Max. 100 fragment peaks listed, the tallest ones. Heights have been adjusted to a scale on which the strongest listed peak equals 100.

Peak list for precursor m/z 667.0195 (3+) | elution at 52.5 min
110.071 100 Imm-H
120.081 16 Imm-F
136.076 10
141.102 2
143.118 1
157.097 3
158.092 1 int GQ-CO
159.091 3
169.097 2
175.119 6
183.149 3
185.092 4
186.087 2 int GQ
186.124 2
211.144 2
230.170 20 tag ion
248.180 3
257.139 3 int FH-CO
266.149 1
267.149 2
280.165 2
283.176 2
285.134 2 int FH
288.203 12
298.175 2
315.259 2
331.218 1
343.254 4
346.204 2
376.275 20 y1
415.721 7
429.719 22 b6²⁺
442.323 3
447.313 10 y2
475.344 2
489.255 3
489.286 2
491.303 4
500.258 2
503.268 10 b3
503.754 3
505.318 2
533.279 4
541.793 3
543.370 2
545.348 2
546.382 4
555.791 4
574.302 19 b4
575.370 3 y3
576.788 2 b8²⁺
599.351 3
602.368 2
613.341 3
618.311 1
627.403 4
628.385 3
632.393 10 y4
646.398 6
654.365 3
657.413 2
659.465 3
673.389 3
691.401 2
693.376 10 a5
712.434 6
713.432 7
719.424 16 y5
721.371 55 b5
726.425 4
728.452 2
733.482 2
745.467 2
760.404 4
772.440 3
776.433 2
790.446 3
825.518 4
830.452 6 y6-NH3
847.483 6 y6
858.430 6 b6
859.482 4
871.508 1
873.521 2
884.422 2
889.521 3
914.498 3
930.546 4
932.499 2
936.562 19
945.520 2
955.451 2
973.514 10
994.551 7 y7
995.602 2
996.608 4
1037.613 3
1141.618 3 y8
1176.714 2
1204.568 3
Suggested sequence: (+229.16)-ASDAFHFFQSGQAK(+229.16), probability 0.99
Modifications: a TMT 6/10/11-plex tag on the N-terminus and a TMT 6/10/11-plex tag on K14; Calculated monoisotopic mass: 1998.0365 Da; Precursor mass error: +0.1 ppm; Cleavages seen: 11 of 13; Protein: Clustered mitochondria protein homolog (Cluh, Q5SW19); Position in protein: 977-990; Observed mass: 1998.037 Da; Stretches of unproven order: A1-D3
Likely co-fragmented peptide: (+229.16)-SLTNDWEEHLAVK(+229.16) (3+), giving y2 475.344, y3 546.382, y4 659.465, b5 760.404, b8 1204.568

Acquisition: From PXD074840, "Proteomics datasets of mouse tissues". Sample: Mus musculus. Proteins were proteolysed with trypsin. Which instrument and fragmentation? Orbitrap Exploris 240 and HCD.